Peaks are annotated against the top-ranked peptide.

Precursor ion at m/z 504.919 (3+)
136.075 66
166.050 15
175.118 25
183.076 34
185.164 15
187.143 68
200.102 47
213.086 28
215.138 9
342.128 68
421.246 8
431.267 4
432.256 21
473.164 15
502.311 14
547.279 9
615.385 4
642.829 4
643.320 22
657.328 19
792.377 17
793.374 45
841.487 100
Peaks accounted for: y(1) at 175.118; b(2)-NH3 at 183.076; b(2) at 200.102; internal PDE at 342.128; y(8)²⁺ at 421.246; y(4) at 431.267; y(5) at 502.311; y(6) at 615.385; y(12)²⁺ at 657.328; y(8) at 841.487
Sequence: AQPDEMPELAAGKR
ID confidence: 90%
Alternatives: -
Elemental formula: C63H105N19O22S; Matched intensity: 49%; Measured neutral mass: 1511.735 Da; Order taken from the database: A1-Q2, P3-M6, P7-E8, A11-K13

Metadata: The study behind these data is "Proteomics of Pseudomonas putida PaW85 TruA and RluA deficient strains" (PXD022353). The sample was prepared from Pseudomonas putida KT2440. The sample: strain: PaW85 (KT2440 isogenic); material: whole cells; genotype: wild type; medium: M9 glucose + casamino acids; time: mid-log phase. Digest: trypsin. Data were collected on LTQ Orbitrap XL.